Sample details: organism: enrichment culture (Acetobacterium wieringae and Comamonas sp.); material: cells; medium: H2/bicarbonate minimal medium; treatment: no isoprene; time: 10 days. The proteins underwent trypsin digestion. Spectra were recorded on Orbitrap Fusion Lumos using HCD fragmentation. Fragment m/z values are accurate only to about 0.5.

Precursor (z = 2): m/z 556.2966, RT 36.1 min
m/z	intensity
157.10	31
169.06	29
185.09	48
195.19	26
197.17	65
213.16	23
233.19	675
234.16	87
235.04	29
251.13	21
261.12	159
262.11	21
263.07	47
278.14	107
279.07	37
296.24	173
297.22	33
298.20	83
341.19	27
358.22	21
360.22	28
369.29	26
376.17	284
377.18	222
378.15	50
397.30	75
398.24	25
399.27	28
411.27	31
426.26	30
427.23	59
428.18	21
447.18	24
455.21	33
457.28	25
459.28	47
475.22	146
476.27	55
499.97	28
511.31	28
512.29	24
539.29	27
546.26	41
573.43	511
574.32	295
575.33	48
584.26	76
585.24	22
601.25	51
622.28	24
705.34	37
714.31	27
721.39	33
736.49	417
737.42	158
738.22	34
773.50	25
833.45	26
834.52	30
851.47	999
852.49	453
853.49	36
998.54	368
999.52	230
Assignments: 278.14: y2, 377.18: y3, 573.43: y5, 736.49: y6, 851.47: y7, 426.26: y7^2+, 998.54: y8, 261.12: b2, 376.17: b3, 539.29: b4, 834.52: b7, 360.22: y3-NH3, 459.28: y4-NH3, 833.45: y7-H2O, 358.22: b3-H2O, 233.19: a2, 378.15: y3 13C, 737.42: y6 13C, 852.49: y7 13C, 999.52: y8 13C
Ranked matches:
#1 LFDYPVVMK (secure)
Modified residues: none
Formula: C54H82N10O13S
Theoretical neutral mass: 1110.5784 Da
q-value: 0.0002
Observed mass: 1110.579 Da